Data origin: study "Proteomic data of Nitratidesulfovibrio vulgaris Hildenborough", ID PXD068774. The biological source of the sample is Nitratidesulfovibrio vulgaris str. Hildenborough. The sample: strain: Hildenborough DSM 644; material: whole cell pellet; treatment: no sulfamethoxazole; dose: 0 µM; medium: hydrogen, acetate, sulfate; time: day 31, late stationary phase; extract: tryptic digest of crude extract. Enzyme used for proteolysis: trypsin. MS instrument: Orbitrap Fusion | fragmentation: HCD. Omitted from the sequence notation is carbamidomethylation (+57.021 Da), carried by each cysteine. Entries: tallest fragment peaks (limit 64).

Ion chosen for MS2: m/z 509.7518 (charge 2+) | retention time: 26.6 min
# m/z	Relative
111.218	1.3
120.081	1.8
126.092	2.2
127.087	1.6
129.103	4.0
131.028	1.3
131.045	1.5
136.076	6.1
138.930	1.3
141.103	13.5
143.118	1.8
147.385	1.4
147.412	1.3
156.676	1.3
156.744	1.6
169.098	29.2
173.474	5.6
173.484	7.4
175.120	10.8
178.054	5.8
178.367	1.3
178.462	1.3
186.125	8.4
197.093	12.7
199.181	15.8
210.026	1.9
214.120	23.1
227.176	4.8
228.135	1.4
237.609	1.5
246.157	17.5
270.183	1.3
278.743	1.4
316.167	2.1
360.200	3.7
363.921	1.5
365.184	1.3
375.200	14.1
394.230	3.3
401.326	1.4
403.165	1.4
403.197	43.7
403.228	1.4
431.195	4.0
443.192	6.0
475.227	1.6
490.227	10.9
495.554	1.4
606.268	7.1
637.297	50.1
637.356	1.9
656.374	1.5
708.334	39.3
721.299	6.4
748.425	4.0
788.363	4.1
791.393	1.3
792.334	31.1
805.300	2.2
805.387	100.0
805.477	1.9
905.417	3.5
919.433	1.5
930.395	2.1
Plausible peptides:
* VNPAFDEAR	99%
Modifications: none
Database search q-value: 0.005
From protein: TPR domain protein (DVU_3112, Q726J5)
Protein's organism: Nitratidesulfovibrio vulgaris
Residues the ladder does not order: none
Explained peaks: 120.081 is imm F, 141.103 is int(PA-CO), 169.098 is int(PA), 175.120 is y1, 186.125 is a2, 197.093 is b2-NH3, 214.120 is b2, 246.157 is y2, 316.167 is int(PAF), 365.184 is b4-NH3, 375.200 is y3, 403.197 is y7^2, 431.195 is int(PAFD), 490.227 is y4, 637.297 is y5, 708.334 is y6, 788.363 is y7-NH3, 805.387 is y7, 919.433 is y8